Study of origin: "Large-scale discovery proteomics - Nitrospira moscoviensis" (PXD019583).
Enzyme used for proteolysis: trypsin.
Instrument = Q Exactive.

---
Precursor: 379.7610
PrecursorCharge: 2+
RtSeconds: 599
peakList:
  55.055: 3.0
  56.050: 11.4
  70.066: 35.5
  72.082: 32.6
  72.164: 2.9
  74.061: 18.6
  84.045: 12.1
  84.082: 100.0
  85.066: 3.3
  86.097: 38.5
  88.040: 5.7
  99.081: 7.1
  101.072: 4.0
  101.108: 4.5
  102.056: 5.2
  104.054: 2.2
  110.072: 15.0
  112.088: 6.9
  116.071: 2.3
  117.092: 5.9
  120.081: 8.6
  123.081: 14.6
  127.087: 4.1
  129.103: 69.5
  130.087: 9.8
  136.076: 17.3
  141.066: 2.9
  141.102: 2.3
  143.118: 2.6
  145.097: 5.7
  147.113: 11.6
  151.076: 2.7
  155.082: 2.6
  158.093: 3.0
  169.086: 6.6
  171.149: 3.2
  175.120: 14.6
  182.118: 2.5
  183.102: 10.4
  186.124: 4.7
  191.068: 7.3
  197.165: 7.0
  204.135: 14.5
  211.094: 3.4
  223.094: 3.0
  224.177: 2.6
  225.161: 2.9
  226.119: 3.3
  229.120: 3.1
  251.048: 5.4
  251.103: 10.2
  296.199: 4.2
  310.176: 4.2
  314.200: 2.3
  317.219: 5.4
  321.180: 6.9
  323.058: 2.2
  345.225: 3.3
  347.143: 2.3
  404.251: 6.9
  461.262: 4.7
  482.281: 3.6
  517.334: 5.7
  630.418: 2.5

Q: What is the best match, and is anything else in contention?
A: KLISIGK (confidence 99%)

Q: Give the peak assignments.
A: 147.113 y1 +K, 204.135 y2 +G, 317.219 y3 +I, 404.251 y4 +S, 517.334 y5 +I, 630.418 y6 +L, 129.103 y1-H2O, 130.087 y1-NH3, 186.124 y2-H2O, 224.177 b2-H2O, 225.161 b2-NH3, 101.108 a1, 84.082 K-NH3 immonium, 86.097 L/I immonium

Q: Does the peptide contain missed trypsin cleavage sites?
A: It contains 1, located after K1.

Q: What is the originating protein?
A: RNA polymerase sigma factor SigA (rpoD, A0A0K2G9K6), residues 12 to 18.